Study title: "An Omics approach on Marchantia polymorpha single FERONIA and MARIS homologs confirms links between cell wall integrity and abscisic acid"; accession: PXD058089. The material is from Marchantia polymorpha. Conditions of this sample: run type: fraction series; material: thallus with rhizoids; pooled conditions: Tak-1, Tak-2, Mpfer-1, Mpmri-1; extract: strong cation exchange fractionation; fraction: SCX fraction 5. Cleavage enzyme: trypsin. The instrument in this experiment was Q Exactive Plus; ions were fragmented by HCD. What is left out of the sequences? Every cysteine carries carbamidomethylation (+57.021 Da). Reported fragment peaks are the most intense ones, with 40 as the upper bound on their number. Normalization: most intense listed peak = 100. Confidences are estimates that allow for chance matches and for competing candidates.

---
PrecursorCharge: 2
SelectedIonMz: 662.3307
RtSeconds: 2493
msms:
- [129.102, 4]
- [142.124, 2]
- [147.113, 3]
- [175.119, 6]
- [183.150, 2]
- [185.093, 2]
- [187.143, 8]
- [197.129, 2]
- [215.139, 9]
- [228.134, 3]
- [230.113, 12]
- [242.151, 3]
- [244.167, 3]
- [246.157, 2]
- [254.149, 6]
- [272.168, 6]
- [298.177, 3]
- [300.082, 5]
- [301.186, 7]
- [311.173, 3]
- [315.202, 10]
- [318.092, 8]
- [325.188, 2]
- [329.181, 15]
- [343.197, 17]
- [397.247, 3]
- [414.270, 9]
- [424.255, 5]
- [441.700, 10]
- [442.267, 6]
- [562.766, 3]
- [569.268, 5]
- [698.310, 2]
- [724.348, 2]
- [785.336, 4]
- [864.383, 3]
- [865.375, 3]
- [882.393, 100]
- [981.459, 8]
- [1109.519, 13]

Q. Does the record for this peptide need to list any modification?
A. No, none.

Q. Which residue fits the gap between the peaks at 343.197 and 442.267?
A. The residue matching the gap of 99.070 is valine (V), residue mass 99.068.

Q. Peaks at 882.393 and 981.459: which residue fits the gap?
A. Observed difference: 99.066. Matching residue: valine (V). Residue mass: 99.068.

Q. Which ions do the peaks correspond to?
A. 175.119 -> y1 | 569.268 -> y5 | 698.310 -> y6 | 785.336 -> y7 | 882.393 -> y8 | 441.700 -> y8^2 | 981.459 -> y9 | 1109.519 -> y11 | 215.139 -> b2 | 343.197 -> b4 | 442.267 -> b5 | 864.383 -> y8-H2O | 865.375 -> y8-NH3 | 197.129 -> b2-H2O | 254.149 -> b3-H2O | 325.188 -> b4-H2O | 424.255 -> b5-H2O | 187.143 -> a2 | 244.167 -> a3 | 315.202 -> a4 | 414.270 -> a5 | 185.093 -> internal PS | 228.134 -> internal GAV | 230.113 -> internal TGA | 329.181 -> internal TGAV

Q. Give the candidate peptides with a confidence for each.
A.
1. LTGAVPSEYGSSR - very high